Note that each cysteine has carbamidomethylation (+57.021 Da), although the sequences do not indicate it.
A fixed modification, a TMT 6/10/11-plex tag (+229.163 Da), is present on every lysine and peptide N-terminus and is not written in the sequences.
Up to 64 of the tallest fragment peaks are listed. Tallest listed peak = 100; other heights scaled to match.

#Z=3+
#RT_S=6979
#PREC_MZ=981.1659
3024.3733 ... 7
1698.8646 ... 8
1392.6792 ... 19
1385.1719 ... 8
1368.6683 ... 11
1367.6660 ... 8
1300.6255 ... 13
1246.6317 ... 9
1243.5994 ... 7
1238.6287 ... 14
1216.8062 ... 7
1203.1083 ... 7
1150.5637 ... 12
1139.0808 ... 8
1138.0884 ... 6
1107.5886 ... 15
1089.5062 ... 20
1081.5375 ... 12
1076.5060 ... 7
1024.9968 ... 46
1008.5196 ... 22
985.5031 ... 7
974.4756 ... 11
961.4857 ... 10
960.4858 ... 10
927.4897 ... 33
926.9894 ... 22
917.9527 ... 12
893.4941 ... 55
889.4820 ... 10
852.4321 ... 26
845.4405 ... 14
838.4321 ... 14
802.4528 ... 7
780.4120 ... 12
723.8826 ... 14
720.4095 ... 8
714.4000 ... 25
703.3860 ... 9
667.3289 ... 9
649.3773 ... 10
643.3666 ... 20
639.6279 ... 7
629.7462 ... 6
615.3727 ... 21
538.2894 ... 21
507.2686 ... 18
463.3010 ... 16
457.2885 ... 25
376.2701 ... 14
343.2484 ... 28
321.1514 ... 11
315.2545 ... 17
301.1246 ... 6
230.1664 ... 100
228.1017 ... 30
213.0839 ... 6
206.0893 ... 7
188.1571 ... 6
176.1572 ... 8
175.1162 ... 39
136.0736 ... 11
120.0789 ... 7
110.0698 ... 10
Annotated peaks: 175.1162: y1 +R | 538.2894: y4 +TVY | 667.3289: y5 +E | 780.4120: y6 +I | 893.4941: y7 +I | 1008.5196: y8 +D | 1107.5886: y9 +V | 1238.6287: y10 +M | 1367.6660: y11 +E | 926.9894: y13^2 +KQ | 343.2484: b1 +I | 457.2885: b2 +N | 643.3666: b3 +W | 714.4000: b4 +A | 845.4405: b5 +M | 974.4756: b6 +E | 1089.5062: b7 +D | 723.8826: b8^2 +K | 852.4321: b10^2 +QE | 917.9527: b11^2 +M | 1024.9968: b13^2 +VD | 1081.5375: b14^2 +I | 1138.0884: b15^2 +I | 321.1514: y2-17 | 315.2545: a1 | 615.3727: a3 | 301.1246: int. NW | 136.0736: immonium Y | 230.1664: tag ion | 927.4897: y13^2 13C | 1368.6683: y11 13C
Proposed peptide: INWAMEDKQEMVDIIETVYR [99%]
Modifications: only the fixed ones
Elemental formula: C125[13C]8H211N29[15N]2O39S2
Calculated monoisotopic mass: 2940.5131 Da
Mass error: -12.6 ppm
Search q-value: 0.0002
Taxon: Mus musculus
Neutral mass: 2940.476 Da

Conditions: organism=Mus musculus. The sample was digested using trypsin. Instrument and fragmentation method: Orbitrap Exploris 240, HCD.